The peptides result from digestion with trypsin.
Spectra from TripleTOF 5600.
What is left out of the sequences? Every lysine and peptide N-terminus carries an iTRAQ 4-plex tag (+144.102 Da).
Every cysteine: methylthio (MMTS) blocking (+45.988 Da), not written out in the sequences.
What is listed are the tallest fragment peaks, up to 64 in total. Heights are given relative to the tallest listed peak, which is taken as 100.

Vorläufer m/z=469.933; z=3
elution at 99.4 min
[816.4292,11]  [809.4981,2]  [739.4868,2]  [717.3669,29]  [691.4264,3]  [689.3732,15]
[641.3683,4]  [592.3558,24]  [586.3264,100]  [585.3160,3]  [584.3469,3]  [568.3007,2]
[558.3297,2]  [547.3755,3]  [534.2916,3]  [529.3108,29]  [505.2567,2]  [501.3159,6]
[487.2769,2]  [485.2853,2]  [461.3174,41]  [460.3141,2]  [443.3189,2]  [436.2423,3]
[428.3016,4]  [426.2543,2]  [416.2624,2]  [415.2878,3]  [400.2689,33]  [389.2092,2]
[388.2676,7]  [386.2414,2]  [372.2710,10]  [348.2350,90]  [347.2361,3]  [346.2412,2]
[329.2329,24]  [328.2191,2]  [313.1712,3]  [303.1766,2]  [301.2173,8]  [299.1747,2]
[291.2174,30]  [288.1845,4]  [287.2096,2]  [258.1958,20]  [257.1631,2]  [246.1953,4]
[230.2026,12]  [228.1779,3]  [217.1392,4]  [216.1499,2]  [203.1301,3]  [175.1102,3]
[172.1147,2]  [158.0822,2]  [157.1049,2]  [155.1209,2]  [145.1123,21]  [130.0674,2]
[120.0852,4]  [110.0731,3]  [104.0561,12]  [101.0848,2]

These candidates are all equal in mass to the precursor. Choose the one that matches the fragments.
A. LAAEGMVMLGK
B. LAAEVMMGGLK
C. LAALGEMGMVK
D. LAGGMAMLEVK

A (LAAEGMVMLGK).

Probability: 99%
Peak assignments:
230.2026  a1
258.1958  b1
291.2174  y1
329.2329  b2
348.2350  y2
372.2710  a3
400.2689  b3
461.3174  y3
501.3159  a4
529.3108  b4
586.3264  b5
592.3558  y4
689.3732  a6
691.4264  y5
717.3669  b6
816.4292  b7